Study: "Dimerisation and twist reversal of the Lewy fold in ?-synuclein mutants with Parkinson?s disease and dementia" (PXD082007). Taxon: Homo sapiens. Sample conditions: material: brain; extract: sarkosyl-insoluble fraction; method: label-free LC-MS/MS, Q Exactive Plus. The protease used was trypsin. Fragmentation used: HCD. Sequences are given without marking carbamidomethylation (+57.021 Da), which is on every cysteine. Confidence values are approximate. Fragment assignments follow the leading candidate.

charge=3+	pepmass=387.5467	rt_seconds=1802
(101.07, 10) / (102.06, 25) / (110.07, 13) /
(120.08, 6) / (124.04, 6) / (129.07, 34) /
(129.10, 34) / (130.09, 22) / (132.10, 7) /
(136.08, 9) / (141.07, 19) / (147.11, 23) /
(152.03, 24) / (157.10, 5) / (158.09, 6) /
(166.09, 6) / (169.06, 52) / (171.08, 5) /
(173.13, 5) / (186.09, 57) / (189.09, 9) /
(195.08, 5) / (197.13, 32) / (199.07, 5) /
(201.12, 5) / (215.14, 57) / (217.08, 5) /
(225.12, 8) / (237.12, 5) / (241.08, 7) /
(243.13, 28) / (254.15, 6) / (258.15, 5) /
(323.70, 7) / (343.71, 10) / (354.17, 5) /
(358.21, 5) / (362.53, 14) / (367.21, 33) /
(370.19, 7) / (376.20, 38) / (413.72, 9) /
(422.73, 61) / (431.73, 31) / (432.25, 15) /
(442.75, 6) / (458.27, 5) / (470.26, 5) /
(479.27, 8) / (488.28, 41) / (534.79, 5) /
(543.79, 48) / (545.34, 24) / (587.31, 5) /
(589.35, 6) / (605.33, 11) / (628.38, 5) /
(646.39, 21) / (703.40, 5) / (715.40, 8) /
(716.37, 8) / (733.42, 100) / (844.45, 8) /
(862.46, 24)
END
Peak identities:
147.11,y(1)
432.25,y(3)
545.34,y(4)
646.39,y(5)
323.70,y(5)²⁺
733.42,y(6)
367.21,y(6)²⁺
862.46,y(7)
431.73,y(7)²⁺
488.28,y(8)²⁺
186.09,b(2)
129.10,y(1)-H2O
130.09,y(1)-NH3
258.15,y(2)-H2O
628.38,y(5)-H2O
358.21,y(6)-H2O²⁺
844.45,y(7)-H2O
422.73,y(7)-H2O²⁺
479.27,y(8)-H2O²⁺
543.79,y(9)-NH3²⁺
169.06,b(2)-NH3
158.09,a(2)
171.08,internal-ST-H2O
189.09,internal-ST
197.13,internal-TL-H2O
199.07,internal-ES-H2O
215.14,internal-TL
217.08,internal-ES
225.12,internal-LE-H2O
243.13,internal-LE
458.27,internal-STLR
101.07,immonium Q
102.06,immonium E
Likeliest peptide: GQLESTLREK
Confidence in the match: secure
Other possibilities: -
Modified residues: none
Molecular formula: C48H85N15O18
Calculated monoisotopic mass: 1159.6197 Da
Share of listed intensity explained: 73%
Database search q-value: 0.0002
Protein match: Rab GTPase-binding effector protein 1 (RABEP1, Q15276)
Organism: Homo sapiens
Observed mass: 1159.618 Da
Order not shown by the fragments: G1-Q2, R8-E9